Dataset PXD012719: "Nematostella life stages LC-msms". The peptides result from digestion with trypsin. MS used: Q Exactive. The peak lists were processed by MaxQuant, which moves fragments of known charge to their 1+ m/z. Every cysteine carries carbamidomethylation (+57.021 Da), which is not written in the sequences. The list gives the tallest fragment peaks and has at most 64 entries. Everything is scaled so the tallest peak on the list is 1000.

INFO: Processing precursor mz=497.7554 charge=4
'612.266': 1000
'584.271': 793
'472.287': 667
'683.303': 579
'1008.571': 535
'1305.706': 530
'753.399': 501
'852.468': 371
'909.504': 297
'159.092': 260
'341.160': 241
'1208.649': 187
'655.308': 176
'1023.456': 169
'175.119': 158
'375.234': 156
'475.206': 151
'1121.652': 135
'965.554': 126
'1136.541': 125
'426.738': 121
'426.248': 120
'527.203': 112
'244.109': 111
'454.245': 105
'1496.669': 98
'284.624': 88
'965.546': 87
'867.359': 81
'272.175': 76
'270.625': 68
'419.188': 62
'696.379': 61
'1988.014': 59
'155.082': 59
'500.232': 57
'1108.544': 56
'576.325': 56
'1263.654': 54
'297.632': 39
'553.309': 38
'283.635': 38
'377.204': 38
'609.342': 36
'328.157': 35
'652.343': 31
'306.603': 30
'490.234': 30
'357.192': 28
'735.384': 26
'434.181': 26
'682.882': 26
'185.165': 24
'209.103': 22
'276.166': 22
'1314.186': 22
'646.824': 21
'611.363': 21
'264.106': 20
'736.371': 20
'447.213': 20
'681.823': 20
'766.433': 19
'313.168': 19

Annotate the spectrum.
175.119 [y1], 375.234 [y3], 472.287 [y4], 609.342 [y5], 696.379 [y6], 753.399 [y7], 377.204 [y7++], 852.468 [y8], 426.738 [y8++], 965.554 [y9], 576.325 [y10++], 1208.649 [y11], 1305.706 [y12], 475.206 [b4], 612.266 [b5], 683.303 [b6], 419.188 [b8++], 1023.456 [b9], 1136.541 [b10], 646.824 [b12++], 735.384 [y7-H2O], 736.371 [y7-NH3], 297.632 [b5-H2O++], 681.823 [b13-NH3++], 447.213 [a4], 584.271 [a5], 655.308 [a6], 1108.544 [a10], 1988.014 [parent], 155.082 [internal PG], 209.103 [internal HA], 244.109 [internal GW], 341.160 [internal PGW], 357.192 [internal GWI], 454.245 [internal PGWI], 553.309 [internal PGWIV], 159.092 [immonium W]

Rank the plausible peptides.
{"RCGTHAPGWIVGSHPSLR": "firm, 99%"}

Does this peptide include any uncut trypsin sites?
The count is 1, after R1.

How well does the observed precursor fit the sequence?
Calculated m/z 497.7562 implies an error of -1.7 ppm.

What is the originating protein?
UMOD/GP2/OIT3-like D8C domain-containing protein (NEMVEDRAFT_v1g200034, A7RP96), residues 233 to 250 (not unique: other genes encoding it, 4).